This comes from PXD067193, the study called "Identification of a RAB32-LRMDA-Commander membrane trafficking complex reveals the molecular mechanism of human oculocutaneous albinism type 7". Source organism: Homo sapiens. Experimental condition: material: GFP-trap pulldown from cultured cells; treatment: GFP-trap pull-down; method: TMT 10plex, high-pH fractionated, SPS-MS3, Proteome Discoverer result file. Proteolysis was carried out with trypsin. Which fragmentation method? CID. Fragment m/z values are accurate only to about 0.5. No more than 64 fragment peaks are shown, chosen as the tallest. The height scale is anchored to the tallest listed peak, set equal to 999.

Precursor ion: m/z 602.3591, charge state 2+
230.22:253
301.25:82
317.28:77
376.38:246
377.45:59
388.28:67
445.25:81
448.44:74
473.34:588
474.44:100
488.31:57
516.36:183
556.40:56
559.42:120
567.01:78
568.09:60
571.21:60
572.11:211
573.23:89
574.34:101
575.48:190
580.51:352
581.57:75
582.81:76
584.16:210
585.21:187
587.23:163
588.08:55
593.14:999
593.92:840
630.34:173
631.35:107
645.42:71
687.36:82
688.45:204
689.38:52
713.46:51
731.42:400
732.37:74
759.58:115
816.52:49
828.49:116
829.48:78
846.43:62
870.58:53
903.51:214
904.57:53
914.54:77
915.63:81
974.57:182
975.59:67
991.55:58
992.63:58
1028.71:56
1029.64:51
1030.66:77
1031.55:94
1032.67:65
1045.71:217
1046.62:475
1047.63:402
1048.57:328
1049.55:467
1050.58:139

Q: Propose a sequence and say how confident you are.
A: [+229.1629]-SQNATPK[+229.1629] (prob. 99%)

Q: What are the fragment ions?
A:
m/z 317.28: b1
m/z 376.38: y1
m/z 377.45: y1 13C
m/z 445.25: b2
m/z 473.34: y2
m/z 474.44: y2 13C
m/z 556.40: y3-H2O
m/z 559.42: b3
m/z 574.34: y3
m/z 593.14: parent-H2O 2+
m/z 630.34: b4
m/z 645.42: y4
m/z 713.46: b5-H2O
m/z 731.42: b5
m/z 732.37: b5 13C
m/z 759.58: y5
m/z 828.49: b6
m/z 829.48: b6 13C
m/z 870.58: y6-NH3

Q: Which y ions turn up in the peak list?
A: y1, y2, y3, y4 and y5.

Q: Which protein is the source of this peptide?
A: Melanoma-associated antigen D1 (MAGED1, Q9Y5V3), residues 114 to 120.

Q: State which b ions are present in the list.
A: b1, b2, b3, b4, b5 and b6.

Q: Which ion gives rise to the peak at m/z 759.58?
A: Identity of m/z 759.58: y5 - the last 5 residues (NATPK), charge 1+.